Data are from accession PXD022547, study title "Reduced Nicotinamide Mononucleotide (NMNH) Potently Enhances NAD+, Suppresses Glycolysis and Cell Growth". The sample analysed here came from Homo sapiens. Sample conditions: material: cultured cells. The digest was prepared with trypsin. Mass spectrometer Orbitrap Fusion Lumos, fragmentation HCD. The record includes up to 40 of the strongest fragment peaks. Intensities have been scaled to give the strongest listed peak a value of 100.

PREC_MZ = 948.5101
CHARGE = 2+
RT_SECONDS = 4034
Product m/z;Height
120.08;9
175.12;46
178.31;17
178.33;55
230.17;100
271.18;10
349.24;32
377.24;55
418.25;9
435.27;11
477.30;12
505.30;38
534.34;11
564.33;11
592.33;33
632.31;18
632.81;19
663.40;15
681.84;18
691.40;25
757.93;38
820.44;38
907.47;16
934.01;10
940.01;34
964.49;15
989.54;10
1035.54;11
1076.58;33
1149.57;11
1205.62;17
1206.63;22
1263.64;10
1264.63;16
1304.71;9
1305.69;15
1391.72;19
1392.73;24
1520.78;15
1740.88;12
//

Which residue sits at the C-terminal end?
R = arginine.

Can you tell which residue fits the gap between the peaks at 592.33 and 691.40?
The distance between the peaks is 99.07, which fits the residue mass of valine (V), 99.07.

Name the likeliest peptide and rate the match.
(tmt)-FQSVESGANNVVFIR [0.99]

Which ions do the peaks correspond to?
175.12 (y1) | 435.27 (y3) | 534.34 (y4) | 989.54 (y9) | 1076.58 (y10) | 1205.62 (y11) | 1304.71 (y12) | 1391.72 (y13) | 377.24 (b1) | 505.30 (b2) | 592.33 (b3) | 691.40 (b4) | 820.44 (b5) | 907.47 (b6) | 964.49 (b7) | 1035.54 (b8) | 1149.57 (b9) | 271.18 (y2-NH3) | 418.25 (y3-NH3) | 349.24 (a1) | 477.30 (a2) | 564.33 (a3) | 663.40 (a4) | 940.01 (precursor-NH3^2+) | 120.08 (Imm-F) | 230.17 (whole tag) | 1206.63 (y11 M+1) | 1392.73 (y13 M+1)

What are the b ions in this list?
b1, b2, b3, b4, b5, b6, b7, b8 and b9.

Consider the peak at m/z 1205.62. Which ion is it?
The ion observed at m/z 1205.62 is y11. It represents the last 11 residues (ESGANNVVFIR), charge 1+.

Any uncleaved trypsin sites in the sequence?
Missed cleavages: none.